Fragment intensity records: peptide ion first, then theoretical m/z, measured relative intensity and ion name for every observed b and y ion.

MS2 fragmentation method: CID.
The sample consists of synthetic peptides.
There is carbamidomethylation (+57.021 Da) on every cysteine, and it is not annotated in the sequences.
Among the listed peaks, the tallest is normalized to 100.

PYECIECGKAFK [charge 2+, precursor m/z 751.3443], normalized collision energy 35
261.123 ... 26 b2+,
294.181 ... 19 y2+,
365.218 ... 28 y3+,
390.166 ... 47 b3+,
493.313 ... 6 y4+,
550.335 ... 53 y5+,
556.765 ... 12 y9++,
569.239 ... 2 b9++,
604.757 ... 15 b10++,
621.286 ... 65 y10++,
663.281 ... 27 b5+,
678.292 ... 18 b11++,
702.818 ... 89 y11++,
710.365 ... 68 y6+,
792.323 ... 32 b6+,
839.408 ... 100 y7+,
952.492 ... 69 y8+,
1009.375 ... 7 b8+,
1112.523 ... 92 y9+,
1137.470 ... 41 b9+,
1208.507 ... 37 b10+,
1241.565 ... 82 y10+,
1355.576 ... 44 b11+,
1404.629 ... 9 y11+

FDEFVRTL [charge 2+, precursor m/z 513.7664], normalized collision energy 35
233.150 ... 16 y2+,
244.663 ... 6 y4++,
263.103 ... 69 b2+,
382.719 ... 6 y6++,
389.251 ... 96 y3+,
392.145 ... 52 b3+,
397.695 ... 3 b6++,
440.232 ... 11 y7++,
448.219 ... 37 b7++,
488.319 ... 83 y4+,
539.214 ... 31 b4+,
635.388 ... 82 y5+,
638.282 ... 30 b5+,
764.430 ... 100 y6+,
794.383 ... 30 b6+,
879.457 ... 13 y7+,
895.431 ... 17 b7+

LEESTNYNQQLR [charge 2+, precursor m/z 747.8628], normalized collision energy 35
243.134 ... 18 b2+,
288.203 ... 19 y2+,
372.177 ... 25 b3+,
411.217 ... 3 y6++,
416.262 ... 32 y3+,
459.209 ... 7 b4+,
468.238 ... 2 y7++,
518.762 ... 8 y8++,
544.320 ... 39 y4+,
560.256 ... 9 b5+,
562.278 ... 3 y9++,
626.799 ... 48 y10++,
658.363 ... 100 y5+,
674.299 ... 17 b6+,
691.321 ... 9 y11++,
821.426 ... 71 y6+,
837.362 ... 18 b7+,
935.469 ... 64 y7+,
951.405 ... 8 b8+,
1036.517 ... 35 y8+,
1079.464 ... 15 b9+,
1123.549 ... 64 y9+,
1207.523 ... 10 b10+,
1252.592 ... 22 y10+,
1320.607 ... 18 b11+

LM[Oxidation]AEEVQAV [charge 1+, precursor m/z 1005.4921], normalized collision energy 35
332.164 ... 1 b3+,
416.250 ... 1 y4+,
461.206 ... 6 b4+,
545.293 ... 3 y5+,
590.249 ... 11 b5+,
674.336 ... 1 y6+,
689.317 ... 45 b6+,
745.373 ... 4 y7+,
817.376 ... 52 b7+,
888.413 ... 100 b8+

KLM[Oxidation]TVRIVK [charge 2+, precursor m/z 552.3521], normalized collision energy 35
242.186 ... 3 b2+,
246.181 ... 1 y2+,
359.265 ... 2 y3+,
373.223 ... 2 b6++,
389.222 ... 2 b3+,
429.765 ... 6 b7++,
431.763 ... 4 y7++,
479.299 ... 31 b8++,
488.305 ... 100 y8++,
490.269 ... 1 b4+,
515.366 ... 5 y4+,
589.338 ... 1 b5+,
614.435 ... 2 y5+,
715.482 ... 9 y6+,
745.439 ... 2 b6+,
858.523 ... 3 b7+,
862.518 ... 10 y7+,
957.591 ... 8 b8+,
975.602 ... 11 y8+

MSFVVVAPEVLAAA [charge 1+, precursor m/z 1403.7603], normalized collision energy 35
564.285 ... 2 b5+,
663.353 ... 2 b6+,
670.377 ... 12 y7+,
734.391 ... 11 b7+,
741.414 ... 7 y8+,
840.483 ... 1 y9+,
960.486 ... 4 b9+,
1059.554 ... 16 b10+,
1172.638 ... 28 b11+,
1243.676 ... 55 b12+,
1314.713 ... 100 b13+

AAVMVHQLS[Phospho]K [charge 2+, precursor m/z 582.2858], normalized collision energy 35
242.150 ... 38 b3+,
305.163 ... 2 b6++,
314.111 ... 19 y2+,
346.660 ... 4 y5++,
369.192 ... 4 b7++,
373.190 ... 29 b4+,
396.194 ... 13 y6++,
425.734 ... 9 b8++,
427.195 ... 13 y3+,
461.714 ... 15 y7++,
472.259 ... 45 b5+,
509.233 ... 11 b9++,
511.249 ... 100 y8++,
546.767 ... 30 y9++,
555.254 ... 29 y4+,
609.318 ... 30 b6+,
692.313 ... 60 y5+,
737.376 ... 26 b7+,
791.381 ... 29 y6+,
850.460 ... 46 b8+,
922.422 ... 35 y7+,
1017.459 ... 10 b9+,
1021.490 ... 3 y8+,
1092.527 ... 2 y9+

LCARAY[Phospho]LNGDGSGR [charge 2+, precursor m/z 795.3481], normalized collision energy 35
274.122 ... 1 b2+,
319.172 ... 3 y3+,
345.159 ... 2 b3+,
376.194 ... 66 y4+,
388.188 ... 1 y8++,
464.709 ... 1 b7++,
491.221 ... 3 y5+,
501.260 ... 13 b4+,
509.703 ... 2 y9++,
521.731 ... 1 b8++,
545.222 ... 2 y10++,
548.242 ... 8 y6+,
550.241 ... 1 b9++,
572.297 ... 4 b5+,
623.272 ... 16 y11++,
636.266 ... 9 b11++,
658.791 ... 26 y12++,
662.285 ... 14 y7+,
708.292 ... 2 b13++,
738.806 ... 13 y13++,
775.369 ... 13 y8+,
815.327 ... 5 b6+,
928.411 ... 5 b7+,
1018.399 ... 5 y9+,
1042.454 ... 10 b8+,
1089.436 ... 15 y10+,
1099.475 ... 5 b9+,
1214.502 ... 100 b10+,
1245.537 ... 1 y11+,
1271.524 ... 5 b11+,
1415.577 ... 3 b13+

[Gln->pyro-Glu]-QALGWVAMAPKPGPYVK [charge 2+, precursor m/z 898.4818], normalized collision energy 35
296.160 ... 7 b3+,
353.182 ... 15 b4+,
409.245 ... 1 y3+,
443.263 ... 1 y8++,
478.782 ... 1 y9++,
506.297 ... 4 y4+,
539.261 ... 100 b5+,
544.302 ... 2 y10++,
563.319 ... 3 y5+,
579.821 ... 6 y11++,
629.355 ... 15 y12++,
638.330 ... 70 b6+,
660.372 ... 66 y6+,
709.367 ... 73 b7+,
722.394 ... 8 y13++,
750.905 ... 12 y14++,
788.466 ... 7 y7+,
807.447 ... 9 y15++,
825.429 ... 1 b16++,
840.407 ... 11 b8+,
842.966 ... 3 y16++,
885.519 ... 92 y8+,
911.444 ... 6 b9+,
956.556 ... 78 y9+,
1087.597 ... 53 y10+,
1158.634 ... 99 y11+,
1257.702 ... 33 y12+,
1649.851 ... 3 b16+